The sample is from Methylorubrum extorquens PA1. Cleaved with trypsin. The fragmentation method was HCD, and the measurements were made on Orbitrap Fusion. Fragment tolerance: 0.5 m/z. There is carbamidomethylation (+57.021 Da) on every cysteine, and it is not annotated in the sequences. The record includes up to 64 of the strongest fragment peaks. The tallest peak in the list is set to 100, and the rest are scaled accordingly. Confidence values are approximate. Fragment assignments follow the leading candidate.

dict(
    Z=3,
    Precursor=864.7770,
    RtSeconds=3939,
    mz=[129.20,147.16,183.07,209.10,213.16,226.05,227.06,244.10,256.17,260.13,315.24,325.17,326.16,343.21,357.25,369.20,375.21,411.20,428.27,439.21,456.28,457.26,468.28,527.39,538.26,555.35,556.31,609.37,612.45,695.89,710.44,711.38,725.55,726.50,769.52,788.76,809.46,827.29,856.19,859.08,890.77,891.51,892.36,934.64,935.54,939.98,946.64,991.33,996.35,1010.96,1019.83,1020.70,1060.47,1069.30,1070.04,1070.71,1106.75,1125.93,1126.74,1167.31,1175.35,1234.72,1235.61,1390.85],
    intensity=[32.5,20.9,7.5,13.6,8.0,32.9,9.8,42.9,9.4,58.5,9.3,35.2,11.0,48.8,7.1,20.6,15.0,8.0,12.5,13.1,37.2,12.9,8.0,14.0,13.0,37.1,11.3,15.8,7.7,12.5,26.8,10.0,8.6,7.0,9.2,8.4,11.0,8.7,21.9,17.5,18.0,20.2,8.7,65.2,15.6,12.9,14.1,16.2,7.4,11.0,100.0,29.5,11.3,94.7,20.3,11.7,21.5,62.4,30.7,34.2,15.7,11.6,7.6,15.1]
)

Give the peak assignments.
[(1019.83, "y19^2"), (1069.30, "y20^2"), (934.64, "y17^2"), (1125.93, "y21^2"), (260.13, "y2"), (343.21, "b3"), (244.10, "b2"), (456.28, "b4"), (555.35, "b5"), (325.17, "b3-18"), (1167.31, "b22^2"), (226.05, "b2-18"), (129.20, "y1-18"), (710.44, "y6"), (147.16, "y1"), (890.77, "y16^2"), (859.08, "parent-18^3"), (991.33, "y18^2"), (609.37, "y5"), (1175.35, "y22^2"), (375.21, "y3"), (946.64, "y8"), (527.39, "a5"), (439.21, "b4-17"), (538.26, "y4"), (457.26, "b4 13C"), (428.27, "a4"), (695.89, "y12^2"), (1234.72, "y10"), (556.31, "b5 13C"), (1010.96, "y19-17^2 or y19-18^2"), (809.46, "y7"), (711.38, "y6 13C"), (315.24, "a3"), (769.52, "y13^2"), (725.55, "b7"), (612.45, "b6"), (1235.61, "y10 13C"), (357.25, "y3-18")]

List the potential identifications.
{"DKVIVGISGGEFGVQCHVTAYDLK": "near certain"}

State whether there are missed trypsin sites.
1 (after K2).

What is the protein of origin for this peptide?
Putative PQQ-linked dehydrogenase (TK0001_4166, A0A2N9ATZ4), residues 187 to 210; number of other genes with the same peptide: 2.

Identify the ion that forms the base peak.
m/z 1019.83 corresponds to y19^2, i.e. the last 19 residues (GISGGEFGVQCHVTAYDLK), charge 2+.